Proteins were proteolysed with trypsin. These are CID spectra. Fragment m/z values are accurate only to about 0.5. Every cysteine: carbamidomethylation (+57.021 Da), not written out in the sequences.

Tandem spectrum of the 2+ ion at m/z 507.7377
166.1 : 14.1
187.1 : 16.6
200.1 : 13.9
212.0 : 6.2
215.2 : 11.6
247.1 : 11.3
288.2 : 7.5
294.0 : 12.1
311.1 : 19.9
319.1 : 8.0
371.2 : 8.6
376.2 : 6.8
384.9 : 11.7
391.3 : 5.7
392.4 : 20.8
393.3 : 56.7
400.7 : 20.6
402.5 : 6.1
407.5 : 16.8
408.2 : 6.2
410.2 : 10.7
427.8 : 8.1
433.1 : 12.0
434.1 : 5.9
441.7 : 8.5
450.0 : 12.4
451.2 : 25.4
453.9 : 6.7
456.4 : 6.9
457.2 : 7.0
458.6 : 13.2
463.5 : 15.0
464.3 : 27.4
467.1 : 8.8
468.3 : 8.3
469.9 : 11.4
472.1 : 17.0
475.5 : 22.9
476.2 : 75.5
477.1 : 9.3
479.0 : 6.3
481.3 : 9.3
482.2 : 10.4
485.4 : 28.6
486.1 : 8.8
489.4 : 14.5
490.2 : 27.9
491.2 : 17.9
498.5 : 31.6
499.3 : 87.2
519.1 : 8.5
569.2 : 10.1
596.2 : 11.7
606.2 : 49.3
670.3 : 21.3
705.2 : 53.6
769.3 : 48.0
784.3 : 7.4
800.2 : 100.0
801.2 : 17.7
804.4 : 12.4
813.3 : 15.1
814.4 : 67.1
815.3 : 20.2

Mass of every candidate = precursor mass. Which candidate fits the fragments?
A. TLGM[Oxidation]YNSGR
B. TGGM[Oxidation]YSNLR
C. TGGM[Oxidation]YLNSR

A
Matched b and y ion counts: 7 for A, 4 for B and 3 for C.

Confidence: fairly high
Fragment matches: 319.1 = y3 +SGR | 433.1 = y4 +N | 596.2 = y5 +Y | 800.2 = y7 +GM[Oxidation] | 400.7 = y7^2 | 457.2 = y8^2 +L | 215.2 = b2 +TL | 187.1 = a2 | 391.3 = a4 | 498.5 = p-H2O^2 | 801.2 = y7+i